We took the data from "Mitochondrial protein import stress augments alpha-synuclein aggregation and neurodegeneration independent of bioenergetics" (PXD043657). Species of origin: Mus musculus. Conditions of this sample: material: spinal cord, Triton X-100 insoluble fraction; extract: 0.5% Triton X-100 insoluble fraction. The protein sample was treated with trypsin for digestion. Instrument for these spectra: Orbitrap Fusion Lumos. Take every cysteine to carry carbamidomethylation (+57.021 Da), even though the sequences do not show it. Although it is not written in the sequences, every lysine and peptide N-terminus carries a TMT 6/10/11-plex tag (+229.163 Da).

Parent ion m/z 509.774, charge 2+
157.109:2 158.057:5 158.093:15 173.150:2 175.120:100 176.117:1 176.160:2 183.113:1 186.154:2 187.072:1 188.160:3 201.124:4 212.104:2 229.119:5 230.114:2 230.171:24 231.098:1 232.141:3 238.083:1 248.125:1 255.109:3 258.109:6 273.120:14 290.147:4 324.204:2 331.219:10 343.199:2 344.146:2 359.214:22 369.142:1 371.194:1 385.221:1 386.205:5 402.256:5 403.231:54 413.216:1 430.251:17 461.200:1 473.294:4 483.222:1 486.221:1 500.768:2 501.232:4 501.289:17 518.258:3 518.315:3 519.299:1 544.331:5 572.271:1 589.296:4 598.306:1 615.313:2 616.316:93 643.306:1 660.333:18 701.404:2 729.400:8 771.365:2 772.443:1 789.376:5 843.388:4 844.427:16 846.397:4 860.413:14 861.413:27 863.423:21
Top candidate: EAADLDR [confident]
Calculated monoisotopic mass: 1017.5294 Da
Intensity explained: 78%
Bonds covered: 6 of 6
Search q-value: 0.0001
Observed mass: 1017.533 Da
Residues whose order the peaks leave open: none
What each peak is:
- 157.109: y1-H2O
- 158.093: y1-NH3
- 175.120: y1
- 187.072: AD internal
- 201.124: DL-CO internal
- 229.119: DL internal
- 230.171: cleaved tag
- 258.109: AAD internal
- 273.120: y2-NH3
- 290.147: y2
- 331.219: a1
- 344.146: DLD internal
- 359.214: b1
- 371.194: AADL internal
- 385.221: y3-H2O
- 386.205: y3-NH3
- 402.256: a2
- 403.231: y3
- 430.251: b2
- 473.294: a3
- 500.768: precursor-H2O++
- 501.232: y4-NH3
- 501.289: b3
- 518.258: y4
- 572.271: y5-NH3
- 589.296: y5
- 598.306: b4-H2O
- 616.316: b4
- 643.306: y6-NH3
- 660.333: y6
- 701.404: a5
- 729.400: b5
- 844.427: b6